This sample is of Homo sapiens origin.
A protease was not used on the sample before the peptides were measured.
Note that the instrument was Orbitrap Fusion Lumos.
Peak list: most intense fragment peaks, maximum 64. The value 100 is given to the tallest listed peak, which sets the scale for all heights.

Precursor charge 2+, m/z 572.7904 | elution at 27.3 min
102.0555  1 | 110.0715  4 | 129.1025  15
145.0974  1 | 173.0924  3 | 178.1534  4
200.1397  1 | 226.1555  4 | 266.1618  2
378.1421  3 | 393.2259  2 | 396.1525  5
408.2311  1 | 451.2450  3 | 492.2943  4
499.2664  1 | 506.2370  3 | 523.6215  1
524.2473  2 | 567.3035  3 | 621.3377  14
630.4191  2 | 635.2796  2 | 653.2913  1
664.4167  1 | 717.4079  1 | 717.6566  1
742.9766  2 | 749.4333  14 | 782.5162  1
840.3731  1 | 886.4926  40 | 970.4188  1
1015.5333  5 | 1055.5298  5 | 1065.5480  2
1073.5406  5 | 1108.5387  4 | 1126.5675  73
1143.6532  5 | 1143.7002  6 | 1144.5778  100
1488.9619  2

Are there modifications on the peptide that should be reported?
No modification to report.

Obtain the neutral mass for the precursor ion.
In daltons, 1143.566, from (m/z − 1.00728) × 2.

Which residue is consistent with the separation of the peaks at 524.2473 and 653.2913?
Peak-to-peak difference 129.0440; matches glutamate (E), residue mass 129.0426.

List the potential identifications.
EEHKEVFRA (very high)

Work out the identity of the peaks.
393.2259  y3
492.2943  y4
621.3377  y5
749.4333  y6
886.4926  y7
1015.5333  y8
396.1525  b3
524.2473  b4
653.2913  b5
1055.5298  b8
499.2664  y8-H2O++
378.1421  b3-H2O
506.2370  b4-H2O
635.2796  b5-H2O
102.0555  a1
1144.5778  prec
110.0715  immonium H

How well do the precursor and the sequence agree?
m/z (calc) = 572.7909; error = -0.9 ppm.

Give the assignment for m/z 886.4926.
At m/z 886.4926 the ion is y7, which denotes the last 7 residues (HKEVFRA), charge 1+.

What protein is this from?
DNA repair protein REV1 (REV1, Q9UBZ9), residues 867 to 875.